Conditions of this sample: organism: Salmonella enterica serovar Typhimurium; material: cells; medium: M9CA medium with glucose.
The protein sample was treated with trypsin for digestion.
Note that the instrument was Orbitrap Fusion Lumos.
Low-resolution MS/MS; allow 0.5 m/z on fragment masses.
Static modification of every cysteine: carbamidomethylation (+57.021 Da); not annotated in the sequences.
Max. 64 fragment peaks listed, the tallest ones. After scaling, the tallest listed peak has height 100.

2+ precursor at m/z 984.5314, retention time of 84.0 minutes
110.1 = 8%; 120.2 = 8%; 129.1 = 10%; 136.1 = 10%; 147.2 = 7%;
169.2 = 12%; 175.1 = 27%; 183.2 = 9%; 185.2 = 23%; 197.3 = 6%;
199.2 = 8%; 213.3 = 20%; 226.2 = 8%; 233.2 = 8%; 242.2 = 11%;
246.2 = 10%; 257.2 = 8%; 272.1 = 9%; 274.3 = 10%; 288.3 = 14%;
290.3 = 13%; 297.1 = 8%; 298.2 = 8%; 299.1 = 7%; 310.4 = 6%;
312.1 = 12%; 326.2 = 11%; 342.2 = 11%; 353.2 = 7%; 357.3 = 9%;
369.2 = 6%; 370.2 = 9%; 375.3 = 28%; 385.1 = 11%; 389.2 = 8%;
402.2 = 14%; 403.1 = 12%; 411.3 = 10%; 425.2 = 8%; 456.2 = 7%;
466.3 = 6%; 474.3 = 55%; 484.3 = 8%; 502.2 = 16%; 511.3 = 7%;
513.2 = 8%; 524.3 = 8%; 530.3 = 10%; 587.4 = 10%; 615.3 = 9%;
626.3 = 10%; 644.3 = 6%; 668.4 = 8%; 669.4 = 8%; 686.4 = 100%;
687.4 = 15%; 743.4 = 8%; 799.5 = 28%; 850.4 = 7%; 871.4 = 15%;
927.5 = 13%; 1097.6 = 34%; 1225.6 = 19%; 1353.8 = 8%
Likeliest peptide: LVECLQQLGQIPDVSLR
Chance of being right: 99%
Formula: C85H146N24O27S
Error: -1.4 ppm
Matched intensity: 56%
Cleavages seen: 13 of 16
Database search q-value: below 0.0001
Precursor neutral mass: 1967.048 Da
Fragment annotation: 175.1 y1; 185.2 a2; 213.3 b2; 288.3 y2; 342.2 b3; 357.3 y3-H2O; 375.3 y3; 456.2 y4-H2O; 474.3 y4; 502.2 b4; 587.4 a5; 615.3 b5; 668.4 y6-H2O or y12-H2O++; 686.4 y6; 687.4 y6 iso1; 743.4 b6; 799.5 y7; 871.4 b7; 927.5 y8; 1097.6 y10; 1225.6 y11; 1353.8 y12